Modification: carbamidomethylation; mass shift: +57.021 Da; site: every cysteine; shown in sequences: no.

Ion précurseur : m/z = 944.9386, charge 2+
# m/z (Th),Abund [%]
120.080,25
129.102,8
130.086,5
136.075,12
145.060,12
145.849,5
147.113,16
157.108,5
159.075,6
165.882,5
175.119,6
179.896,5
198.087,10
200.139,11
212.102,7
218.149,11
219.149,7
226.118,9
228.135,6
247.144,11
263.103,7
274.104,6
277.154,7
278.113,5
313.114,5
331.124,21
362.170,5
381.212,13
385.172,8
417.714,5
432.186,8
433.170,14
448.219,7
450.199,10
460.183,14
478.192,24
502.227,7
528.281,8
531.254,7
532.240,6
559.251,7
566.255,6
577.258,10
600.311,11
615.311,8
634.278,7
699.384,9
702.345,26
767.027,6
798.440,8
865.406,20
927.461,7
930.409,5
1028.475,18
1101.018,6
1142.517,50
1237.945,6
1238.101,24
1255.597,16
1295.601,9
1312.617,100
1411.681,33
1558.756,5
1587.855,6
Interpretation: GSADFVGINYYSSFYAK (almost certain)
Modified residues: none
Calculated monoisotopic mass: 1887.8679 Da
Precursor error: -2.8 ppm
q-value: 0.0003
Observed mass: 1887.863 Da
Stretches of unproven order: G1-S2, A3-D4
Annotation: 1312.617 y11; 1142.517 y9; 1411.681 y12; 702.345 y6; 120.080 imm(F); 478.192 b5; 331.124 b4; 865.406 y7; 1028.475 y8; 1255.597 y10; 147.113 y1; 460.183 b5-H2O; 381.212 y3; 136.075 imm(Y); 145.060 b2; 218.149 y2; 247.144 internal FV; 200.139 y2-H2O; 198.087 b3-H2O; 450.199 a5; 577.258 b6; 1295.601 y11-NH3; 615.311 y5; 528.281 y4; 129.102 y1-H2O; 219.149 internal FV-CO; 263.103 internal DF; 559.251 b6-H2O; 448.219 internal GINY; 634.278 b7; 228.135 internal IN; 159.075 internal SA; 274.104 internal SAD; 278.113 internal NY; 1558.756 y13; 313.114 b4-H2O; 130.086 y1-NH3; 362.170 internal DFV

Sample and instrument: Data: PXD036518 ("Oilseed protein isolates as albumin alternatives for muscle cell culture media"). Sample conditions: organism: Brassica napus; material: rapeseed protein isolate; extract: alkaline extraction, acid precipitation, soluble at pH 7.2, ultrafiltration 3 kDa. Digestion: trypsin. Fragmentation: HCD; instrument: Orbitrap Exploris 480.